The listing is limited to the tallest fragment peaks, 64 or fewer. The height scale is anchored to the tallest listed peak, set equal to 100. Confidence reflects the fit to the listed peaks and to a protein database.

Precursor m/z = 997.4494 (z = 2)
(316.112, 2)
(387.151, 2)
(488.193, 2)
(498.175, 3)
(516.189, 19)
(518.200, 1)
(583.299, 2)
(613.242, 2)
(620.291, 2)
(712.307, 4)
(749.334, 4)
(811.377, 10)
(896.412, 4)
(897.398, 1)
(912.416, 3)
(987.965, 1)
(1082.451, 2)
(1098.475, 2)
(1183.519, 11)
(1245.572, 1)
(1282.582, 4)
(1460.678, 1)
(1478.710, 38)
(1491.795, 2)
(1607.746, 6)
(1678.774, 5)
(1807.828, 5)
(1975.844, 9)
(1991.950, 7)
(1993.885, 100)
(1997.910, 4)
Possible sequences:
  DAEAEPVVTDAFETEQSR, very high
Chemical formula: C83H128N22O35
Monoisotopic mass: 1992.8912 Da
Precursor error: -3.5 ppm
Share of listed intensity explained: 89%
Source protein: Uncharacterized protein (PDIGIT_LOCUS11437, A0A9W4UN15)
Location: 67-84
Order not fixed by the main ion series: D1-A2, D10-A11, T14-R18
Labelled peaks: 316.112 [b3], 387.151 [b4], 488.193 [a5], 498.175 [b5-H2O], 516.189 [b5], 613.242 [b6], 620.291 [y5], 712.307 [b7], 749.334 [y6], 811.377 [b8], 896.412 [y7], 912.416 [b9], 1082.451 [y9], 1098.475 [b11], 1183.519 [y10], 1245.572 [b12], 1282.582 [y11], 1460.678 [y13-H2O], 1478.710 [y13], 1607.746 [y14], 1678.774 [y15], 1807.828 [y16], 1993.885 [p]

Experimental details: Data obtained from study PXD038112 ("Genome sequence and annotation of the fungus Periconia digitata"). The biological material was derived from Periconia digitata. Sample details: strain: Y3 (CNCM I-4278); material: mycelium. The digesting enzyme was trypsin. What were the spectra measured on? timsTOF Pro.